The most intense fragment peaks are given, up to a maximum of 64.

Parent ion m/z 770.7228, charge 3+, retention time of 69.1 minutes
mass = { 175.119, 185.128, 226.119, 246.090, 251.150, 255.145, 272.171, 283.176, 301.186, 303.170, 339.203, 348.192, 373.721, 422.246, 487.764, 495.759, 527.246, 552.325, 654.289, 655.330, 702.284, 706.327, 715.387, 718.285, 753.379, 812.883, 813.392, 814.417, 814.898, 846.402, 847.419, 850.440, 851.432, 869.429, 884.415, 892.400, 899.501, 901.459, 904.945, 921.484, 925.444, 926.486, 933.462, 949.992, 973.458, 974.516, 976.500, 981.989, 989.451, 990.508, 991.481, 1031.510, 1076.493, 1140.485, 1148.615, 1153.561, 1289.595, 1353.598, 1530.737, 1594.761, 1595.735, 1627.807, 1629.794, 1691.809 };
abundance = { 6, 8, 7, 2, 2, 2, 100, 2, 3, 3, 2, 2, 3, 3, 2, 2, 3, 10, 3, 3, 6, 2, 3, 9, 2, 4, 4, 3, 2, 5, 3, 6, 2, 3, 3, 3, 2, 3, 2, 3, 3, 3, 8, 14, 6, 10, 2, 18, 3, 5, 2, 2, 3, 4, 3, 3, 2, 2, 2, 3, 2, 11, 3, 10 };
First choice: ALYPGALGRPPPMPPM[Oxidation]NFDPR
Chance of being right: 80%
Next best: ALYPGALGRPPPM[Oxidation]PPMNFDPR (prob. 20%)
Protein: Protein PRRC2A (Prrc2a, Q7TSC1)
Labelled peaks (top candidate):
y1 175.119
b2 185.128
int. PGA 226.119
y2-NH3 255.145
y2 272.171
int. PGAL 339.203
b3 348.192
int. PGALGR 552.325
y12++ 706.327
int. PPM[Oxidation]NFD 718.285
y14++ 812.883
y14++ isotope 813.392
y15++ 869.429
y7 892.400
b9 899.501
y17-CH4SO++ 901.459
y16++ 904.945
y17++ 933.462
y18-CH4SO++ 949.992
y18++ 981.989
y8 989.451

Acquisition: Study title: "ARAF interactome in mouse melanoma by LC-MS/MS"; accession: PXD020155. This one is from Mus musculus. Sample conditions: strain: NRAS-mutated mouse melanoma cells; material: cultured melanoma cells; medium: HAM F-12 with 10% fetal bovine serum; extract: anti-ARAF immunoprecipitation, on-bead tryptic digest. The proteins had been digested by trypsin. Fragmentation was carried out by HCD, with Q Exactive HF-X as the instrument.